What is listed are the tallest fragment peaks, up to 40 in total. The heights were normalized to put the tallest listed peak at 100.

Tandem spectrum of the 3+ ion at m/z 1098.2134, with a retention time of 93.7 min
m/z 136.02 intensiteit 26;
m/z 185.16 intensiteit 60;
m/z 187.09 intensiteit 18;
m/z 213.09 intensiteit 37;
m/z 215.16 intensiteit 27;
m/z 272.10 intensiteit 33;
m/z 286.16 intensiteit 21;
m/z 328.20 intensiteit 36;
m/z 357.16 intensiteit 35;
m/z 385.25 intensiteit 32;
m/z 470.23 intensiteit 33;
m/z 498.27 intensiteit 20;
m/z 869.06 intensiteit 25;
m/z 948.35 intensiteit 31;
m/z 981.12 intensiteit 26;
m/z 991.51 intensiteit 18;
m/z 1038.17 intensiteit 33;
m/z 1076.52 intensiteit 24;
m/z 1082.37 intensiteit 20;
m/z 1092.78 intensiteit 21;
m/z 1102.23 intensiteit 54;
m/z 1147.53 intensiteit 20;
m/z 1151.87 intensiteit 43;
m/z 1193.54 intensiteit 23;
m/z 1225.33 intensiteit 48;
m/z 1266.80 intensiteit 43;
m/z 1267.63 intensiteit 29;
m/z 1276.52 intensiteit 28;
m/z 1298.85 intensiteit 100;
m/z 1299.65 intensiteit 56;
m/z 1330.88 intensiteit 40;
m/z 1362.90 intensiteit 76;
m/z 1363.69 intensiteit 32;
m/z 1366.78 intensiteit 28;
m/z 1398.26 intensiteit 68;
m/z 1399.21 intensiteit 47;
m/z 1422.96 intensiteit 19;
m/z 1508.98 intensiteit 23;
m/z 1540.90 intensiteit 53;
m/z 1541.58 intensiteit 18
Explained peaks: 272.10 y2, 948.35 y8, 1076.52 y9, 1147.53 y10, 1276.52 y11, 981.12 y18^2, 1038.17 y19^2, 1102.23 y20^2, 1151.87 y21^2, 1225.33 y22^2, 1298.85 y23^2, 1362.90 y24^2, 1398.26 y25^2, 1540.90 y28^2, 213.09 b2, 385.25 b4, 498.27 b5, 991.51 b9, 185.16 a2, 357.16 a4, 470.23 a5
Sequence: IVGDLAQFM[Oxidation]VQNGLSRAEAEAQAEELSFPR
P(correct): 99%
Alternatives: none found
Molecular formula: C142H226N40O48S | Calculated monoisotopic mass: 3291.6194 Da | Intensity explained: 61% | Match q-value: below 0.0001 | Measured neutral mass: 3291.618 Da

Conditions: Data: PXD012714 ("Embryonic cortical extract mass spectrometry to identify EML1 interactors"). Material from Mus musculus was analysed. The sample: strain: Swiss; material: embryonic cerebral cortex lysate; time: embryonic day 13.5; extract: Strep-Tactin pull-down, on-bead tryptic digest. Digestion protease: trypsin. Measured on Orbitrap Fusion (HCD). MS2 resolution: low (0.5 m/z tolerance).